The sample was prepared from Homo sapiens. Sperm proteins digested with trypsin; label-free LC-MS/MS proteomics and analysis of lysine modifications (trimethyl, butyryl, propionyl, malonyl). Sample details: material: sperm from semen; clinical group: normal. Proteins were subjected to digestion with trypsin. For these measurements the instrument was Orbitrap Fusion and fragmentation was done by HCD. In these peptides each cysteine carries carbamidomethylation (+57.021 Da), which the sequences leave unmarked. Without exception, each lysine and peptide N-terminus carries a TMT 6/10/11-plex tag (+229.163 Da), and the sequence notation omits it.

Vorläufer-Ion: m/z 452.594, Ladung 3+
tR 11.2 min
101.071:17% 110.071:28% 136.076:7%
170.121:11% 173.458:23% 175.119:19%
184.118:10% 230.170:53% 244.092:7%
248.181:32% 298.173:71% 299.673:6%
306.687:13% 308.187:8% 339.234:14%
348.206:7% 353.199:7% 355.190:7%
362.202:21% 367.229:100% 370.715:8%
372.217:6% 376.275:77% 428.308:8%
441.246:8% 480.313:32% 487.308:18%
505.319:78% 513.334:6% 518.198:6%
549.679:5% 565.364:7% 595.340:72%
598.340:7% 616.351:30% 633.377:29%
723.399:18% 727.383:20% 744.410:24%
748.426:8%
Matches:
- HLDQQEK | 0.99
Modifications: only the fixed ones | Elemental formula: C53[13C]8H100N14[15N]2O18 | Calculated monoisotopic mass: 1354.7611 Da | Backbone bonds with an ion: 6 of 6 | Protein match: Involucrin (IVL, P07476) | Protein's organism: Homo sapiens | Observed mass: 1354.760 Da
Annotation:
101.071:17%(Q immonium) 110.071:28%(H immonium) 136.076:7%(?)
170.121:11%(?) 173.458:23%(?) 175.119:19%(?)
184.118:10%(b1^2) 230.170:53%(intact tag) 244.092:7%(int DQ)
248.181:32%(?) 298.173:71%(b3^2) 299.673:6%(?)
306.687:13%(?) 308.187:8%(y3-H2O^2) 339.234:14%(a1)
348.206:7%(?) 353.199:7%(b4-H2O^2) 355.190:7%(?)
362.202:21%(b4^2) 367.229:100%(b1) 370.715:8%(?)
372.217:6%(y4-H2O^2) 376.275:77%(y1) 428.308:8%(?)
441.246:8%(?) 480.313:32%(b2) 487.308:18%(y2-H2O)
505.319:78%(y2) 513.334:6%(?) 518.198:6%(?)
549.679:5%(?) 565.364:7%(?) 595.340:72%(b3)
598.340:7%(?) 616.351:30%(y3-NH3) 633.377:29%(y3)
723.399:18%(b4) 727.383:20%(?) 744.410:24%(y4-NH3)
748.426:8%(?)